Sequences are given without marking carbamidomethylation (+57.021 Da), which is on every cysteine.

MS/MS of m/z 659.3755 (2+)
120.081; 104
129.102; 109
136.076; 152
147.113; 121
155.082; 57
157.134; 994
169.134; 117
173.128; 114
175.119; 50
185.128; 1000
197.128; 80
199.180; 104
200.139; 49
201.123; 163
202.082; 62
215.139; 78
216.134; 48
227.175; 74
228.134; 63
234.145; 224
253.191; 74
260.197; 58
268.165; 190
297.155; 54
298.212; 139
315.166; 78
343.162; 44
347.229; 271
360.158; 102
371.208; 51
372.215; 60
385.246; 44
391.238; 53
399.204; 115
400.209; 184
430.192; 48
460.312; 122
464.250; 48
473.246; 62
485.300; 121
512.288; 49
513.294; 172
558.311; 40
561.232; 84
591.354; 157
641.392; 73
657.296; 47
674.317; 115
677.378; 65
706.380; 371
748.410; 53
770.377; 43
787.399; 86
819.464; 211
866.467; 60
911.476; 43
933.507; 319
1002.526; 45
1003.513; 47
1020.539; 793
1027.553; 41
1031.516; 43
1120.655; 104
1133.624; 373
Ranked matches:
1) ALLSNIDMILSK (very strong)
Chemical formula: C58H104N14O18S; Monoisotopic mass: 1316.7374 Da; Precursor error: -0.7 ppm; Explained intensity: 71%; Bond coverage: 10 of 11; Protein match: Phosphoenolpyruvate carboxylase (ppc, A0ABX6EIP3); Location: 819-830; Precursor neutral mass: 1316.736 Da; Order taken from the database: A1-L2
Annotation: 129.102 y1-H2O, 147.113 y1, 157.134 a2, 173.128 LS-CO internal, 185.128 b2, 199.180 LL-CO internal, 200.139 NI-CO internal, 201.123 LS internal, 202.082 SN internal, 216.134 y2-H2O, 227.175 LL internal, 228.134 NI internal, 234.145 y2, 297.155 LSN-H2O internal, 298.212 b3, 315.166 LSN internal, 343.162 NID internal, 347.229 y3, 360.158 IDM internal, 385.246 b4, 430.192 SNID internal, 460.312 y4, 473.246 IDMI internal, 558.311 y10-H2O²⁺, 591.354 y5, 706.380 y6, 819.464 y7, 933.507 y8, 1002.526 y9-H2O, 1003.513 y9-NH3, 1020.539 y9, 1133.624 y10

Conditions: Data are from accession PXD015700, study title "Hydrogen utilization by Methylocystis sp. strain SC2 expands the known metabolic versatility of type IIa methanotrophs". The sample material stems from Methylocystis hydrogenophila. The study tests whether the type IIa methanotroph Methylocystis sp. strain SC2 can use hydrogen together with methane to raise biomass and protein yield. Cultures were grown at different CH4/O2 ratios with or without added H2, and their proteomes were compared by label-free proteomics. Sample conditions: strain: SC2; material: cells. The protein sample was treated with trypsin for digestion. Spectra were acquired on Q Exactive.